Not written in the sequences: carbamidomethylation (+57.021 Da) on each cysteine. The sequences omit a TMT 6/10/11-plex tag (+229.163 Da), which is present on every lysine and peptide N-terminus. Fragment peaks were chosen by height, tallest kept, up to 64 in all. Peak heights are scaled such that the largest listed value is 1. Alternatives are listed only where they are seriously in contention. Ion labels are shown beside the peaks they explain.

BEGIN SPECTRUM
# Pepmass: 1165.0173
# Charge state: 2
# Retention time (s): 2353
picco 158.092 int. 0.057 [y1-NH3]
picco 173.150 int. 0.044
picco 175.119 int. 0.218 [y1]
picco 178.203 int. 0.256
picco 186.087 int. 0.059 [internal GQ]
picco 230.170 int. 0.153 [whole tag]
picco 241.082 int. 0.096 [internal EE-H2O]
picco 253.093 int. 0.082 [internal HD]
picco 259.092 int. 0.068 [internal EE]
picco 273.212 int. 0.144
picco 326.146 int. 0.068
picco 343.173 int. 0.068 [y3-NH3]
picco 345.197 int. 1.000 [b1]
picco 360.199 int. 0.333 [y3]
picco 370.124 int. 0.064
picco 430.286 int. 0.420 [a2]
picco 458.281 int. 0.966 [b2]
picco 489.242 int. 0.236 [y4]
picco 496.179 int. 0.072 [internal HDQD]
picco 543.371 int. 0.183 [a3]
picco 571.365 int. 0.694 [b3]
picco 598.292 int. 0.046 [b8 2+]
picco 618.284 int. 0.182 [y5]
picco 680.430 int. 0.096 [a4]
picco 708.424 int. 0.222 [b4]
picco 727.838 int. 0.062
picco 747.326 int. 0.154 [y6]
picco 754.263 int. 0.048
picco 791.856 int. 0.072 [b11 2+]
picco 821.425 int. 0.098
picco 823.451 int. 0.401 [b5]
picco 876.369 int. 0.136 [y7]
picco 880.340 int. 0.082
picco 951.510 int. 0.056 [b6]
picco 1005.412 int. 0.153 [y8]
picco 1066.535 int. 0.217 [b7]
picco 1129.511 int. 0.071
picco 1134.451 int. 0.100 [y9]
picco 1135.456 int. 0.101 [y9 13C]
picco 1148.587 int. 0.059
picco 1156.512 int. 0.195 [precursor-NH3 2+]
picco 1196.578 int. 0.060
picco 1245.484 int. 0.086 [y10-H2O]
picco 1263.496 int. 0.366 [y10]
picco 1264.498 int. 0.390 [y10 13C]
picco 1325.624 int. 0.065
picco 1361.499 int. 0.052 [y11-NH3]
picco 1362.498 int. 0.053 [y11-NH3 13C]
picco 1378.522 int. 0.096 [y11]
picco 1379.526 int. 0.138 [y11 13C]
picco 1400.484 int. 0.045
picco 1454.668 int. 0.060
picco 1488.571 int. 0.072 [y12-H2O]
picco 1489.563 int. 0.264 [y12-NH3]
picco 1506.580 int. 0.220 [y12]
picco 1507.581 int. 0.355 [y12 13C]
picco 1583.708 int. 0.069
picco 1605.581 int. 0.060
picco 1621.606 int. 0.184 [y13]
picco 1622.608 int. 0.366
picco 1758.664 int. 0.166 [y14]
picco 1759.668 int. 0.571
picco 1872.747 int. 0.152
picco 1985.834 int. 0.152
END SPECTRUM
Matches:
#1 DLIHDQDEEEEEEEGQR: very high, 99%
Elemental formula: C91[13C]4H146N25[15N]O42 | Calculated mass: 2328.0192 Da | Explained intensity: 78% | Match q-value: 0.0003 | Protein match: NSFL1 cofactor p47 (Nsfl1c, Q9CZ44) | Position in protein: 77-93 | Taxon: Mus musculus

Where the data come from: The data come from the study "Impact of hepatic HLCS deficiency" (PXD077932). The sample under study is from Mus musculus. Recorded for this sample: run type: fraction series; material: liver; genotype: Hlcs floxed; time: 24 h fasted; tmt mix: eGFP-injected control and iCre-injected Hlcs liver knockout; fraction: 18. Digestion was done with trypsin. Acquisition details: instrument Orbitrap Fusion Lumos, fragmentation HCD.